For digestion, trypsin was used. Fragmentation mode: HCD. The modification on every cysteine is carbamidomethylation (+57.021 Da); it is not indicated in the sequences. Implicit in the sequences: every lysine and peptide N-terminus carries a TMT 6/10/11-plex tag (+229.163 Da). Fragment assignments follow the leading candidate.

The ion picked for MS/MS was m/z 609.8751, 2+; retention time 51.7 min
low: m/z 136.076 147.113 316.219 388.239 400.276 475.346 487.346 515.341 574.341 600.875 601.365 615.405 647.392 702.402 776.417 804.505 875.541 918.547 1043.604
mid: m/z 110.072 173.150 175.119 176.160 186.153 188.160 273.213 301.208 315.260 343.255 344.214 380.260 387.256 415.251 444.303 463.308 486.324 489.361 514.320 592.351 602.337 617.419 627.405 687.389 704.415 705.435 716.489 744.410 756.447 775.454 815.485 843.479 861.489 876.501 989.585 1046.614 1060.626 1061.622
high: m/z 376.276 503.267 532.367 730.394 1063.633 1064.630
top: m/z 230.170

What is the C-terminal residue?
K, lysine.

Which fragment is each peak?
mz,ion
376.276,y1+
475.346,y2+
532.367,y3+
647.392,y4+
704.415,y5+
775.454,y6+
876.501,y7+
343.255,b1+
444.303,b2+
515.341,b3+
687.389,b5+
744.410,b6+
843.479,b7+
315.260,a1+
487.346,a3+
815.485,a7+
600.875,precursor-H2O++
601.365,precursor-NH3++
230.170,tag ion

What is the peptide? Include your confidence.
ITAGDGVK
P(correct): 98%

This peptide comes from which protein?
Bifunctional phosphoribosylaminoimidazole carboxylase/phosphoribosylaminoimidazole succinocarboxamide synthetase (Paics, Q9I7S8), residues 44 to 51.